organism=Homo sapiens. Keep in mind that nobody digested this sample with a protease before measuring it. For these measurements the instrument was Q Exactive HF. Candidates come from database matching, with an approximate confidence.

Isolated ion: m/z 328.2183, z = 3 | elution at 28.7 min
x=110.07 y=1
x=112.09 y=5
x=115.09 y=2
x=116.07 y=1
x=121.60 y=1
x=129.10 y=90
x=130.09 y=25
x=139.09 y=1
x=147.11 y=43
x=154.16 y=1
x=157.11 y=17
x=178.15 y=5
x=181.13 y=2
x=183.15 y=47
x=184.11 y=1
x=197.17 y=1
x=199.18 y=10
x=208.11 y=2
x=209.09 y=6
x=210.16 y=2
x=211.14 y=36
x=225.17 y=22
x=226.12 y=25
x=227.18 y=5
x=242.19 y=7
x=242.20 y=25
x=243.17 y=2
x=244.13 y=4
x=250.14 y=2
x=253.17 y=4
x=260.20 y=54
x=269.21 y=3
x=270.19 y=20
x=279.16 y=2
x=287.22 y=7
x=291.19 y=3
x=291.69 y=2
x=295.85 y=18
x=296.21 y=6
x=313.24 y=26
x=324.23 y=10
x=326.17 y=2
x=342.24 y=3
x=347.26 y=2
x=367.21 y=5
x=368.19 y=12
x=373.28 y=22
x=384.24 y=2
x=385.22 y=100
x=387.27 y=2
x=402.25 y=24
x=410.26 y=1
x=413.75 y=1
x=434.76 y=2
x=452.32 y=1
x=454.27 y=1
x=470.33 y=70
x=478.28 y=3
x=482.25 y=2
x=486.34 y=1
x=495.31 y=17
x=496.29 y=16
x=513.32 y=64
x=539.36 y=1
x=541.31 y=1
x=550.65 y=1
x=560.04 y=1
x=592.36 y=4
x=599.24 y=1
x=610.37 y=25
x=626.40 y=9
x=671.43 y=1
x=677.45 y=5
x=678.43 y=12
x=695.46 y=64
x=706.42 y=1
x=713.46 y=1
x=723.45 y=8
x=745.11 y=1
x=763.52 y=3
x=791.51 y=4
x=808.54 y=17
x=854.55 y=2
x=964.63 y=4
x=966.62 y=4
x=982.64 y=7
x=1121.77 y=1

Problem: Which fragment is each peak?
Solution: immonium R-NH3 (112.09); y1-H2O+ (129.10); y1-NH3+ (130.09); y1+ (147.11); internal-PI-CO (183.15); b3-H2O++ (184.11); internal-IL-CO (199.18); internal-PI (211.14); internal-IL (227.18); y2-H2O+ (242.19); a2+ (242.20); y2-NH3+ (243.17); internal-DK (244.13); b2-NH3+ (253.17); y2+ (260.20); b2+ (270.19); internal-PIL (324.23); b3-H2O+ (367.21); b3-NH3+ (368.19); y3+ (373.28); b3+ (385.22); b7-NH3++ (410.26); y4-H2O+ (452.32); internal-IDKP (454.27); y4+ (470.33); b4-H2O+ (495.31); b4-NH3+ (496.29); b4+ (513.32); b5-H2O+ (592.36); b5+ (610.37); a6+ (695.46); b6-NH3+ (706.42); y6+ (713.46); b6+ (723.45); p+ (982.64)

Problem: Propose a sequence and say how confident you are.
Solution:
1. RIDKPILK - 99%

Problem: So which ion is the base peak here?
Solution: The signal at m/z 385.22 corresponds to b3+, namely the first 3 residues (RID), charge 1+.

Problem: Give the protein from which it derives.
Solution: Large ribosomal subunit protein uL2 (RPL8, P62917), residues 174 to 181.

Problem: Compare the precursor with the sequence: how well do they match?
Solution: Calculation gives m/z 328.2184, hence an error of -0.4 ppm.

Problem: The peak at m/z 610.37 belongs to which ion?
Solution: Identity of m/z 610.37: b5+ - the first 5 residues (RIDKP), charge 1+.